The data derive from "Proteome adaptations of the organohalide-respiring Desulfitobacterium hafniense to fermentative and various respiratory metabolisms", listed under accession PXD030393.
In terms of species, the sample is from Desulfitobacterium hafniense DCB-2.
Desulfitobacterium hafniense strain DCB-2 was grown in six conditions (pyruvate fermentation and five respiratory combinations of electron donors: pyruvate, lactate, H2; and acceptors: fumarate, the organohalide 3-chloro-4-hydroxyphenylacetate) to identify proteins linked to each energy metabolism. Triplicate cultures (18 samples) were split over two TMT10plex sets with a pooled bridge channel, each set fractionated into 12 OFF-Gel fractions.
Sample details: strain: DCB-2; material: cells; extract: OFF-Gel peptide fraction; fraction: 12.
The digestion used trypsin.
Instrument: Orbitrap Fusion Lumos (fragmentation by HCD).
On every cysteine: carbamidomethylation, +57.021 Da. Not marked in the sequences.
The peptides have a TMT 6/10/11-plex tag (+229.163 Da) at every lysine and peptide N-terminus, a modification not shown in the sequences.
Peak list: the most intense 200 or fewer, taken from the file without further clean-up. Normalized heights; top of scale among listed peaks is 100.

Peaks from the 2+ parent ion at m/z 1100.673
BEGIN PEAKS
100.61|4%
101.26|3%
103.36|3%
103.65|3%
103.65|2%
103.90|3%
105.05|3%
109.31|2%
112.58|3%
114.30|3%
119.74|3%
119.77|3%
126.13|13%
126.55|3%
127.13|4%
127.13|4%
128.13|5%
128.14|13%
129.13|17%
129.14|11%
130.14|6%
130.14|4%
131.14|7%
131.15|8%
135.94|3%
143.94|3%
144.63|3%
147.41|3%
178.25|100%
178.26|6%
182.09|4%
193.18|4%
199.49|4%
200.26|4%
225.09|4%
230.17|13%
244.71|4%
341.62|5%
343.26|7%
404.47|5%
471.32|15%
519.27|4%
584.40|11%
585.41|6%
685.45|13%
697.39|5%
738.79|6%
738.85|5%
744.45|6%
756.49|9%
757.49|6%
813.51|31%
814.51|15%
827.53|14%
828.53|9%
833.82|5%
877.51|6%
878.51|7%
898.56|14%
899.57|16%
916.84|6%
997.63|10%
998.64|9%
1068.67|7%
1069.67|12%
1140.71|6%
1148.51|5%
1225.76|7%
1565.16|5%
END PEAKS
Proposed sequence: IGALTAAAVAVGVPM(ox)GSLK (confidence 99%)
PTMs: oxidation on M15; Theoretical neutral mass: 2199.3067 Da; Share of listed intensity explained: 54%; Bond coverage: 10 of 18; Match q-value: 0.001; Precursor neutral mass: 2199.331 Da; Order not fixed by the main ion series: G2-A3, V11-V13, P14-K19
Annotated peaks:
mz,ion
877.51,y6
343.26,b1 +I
471.32,b3 +GA
584.40,b4 +L
685.45,b5 +T
756.49,b6 +A
827.53,b7 +A
898.56,b8 +A
997.63,b9 +V
1068.67,b10 +A
813.51,y6-CH4SO
230.17,whole tag
126.13,reporter ion
127.13,reporter ion
127.13,reporter ion
128.13,reporter ion
128.14,reporter ion
129.13,reporter ion
129.14,reporter ion
130.14,reporter ion
130.14,reporter ion
131.14,reporter ion
131.15,reporter ion
585.41,b4 13C
757.49,b6 13C
814.51,y6-CH4SO 13C
828.53,b7 13C
878.51,y6 13C
899.57,b8 13C
998.64,b9 13C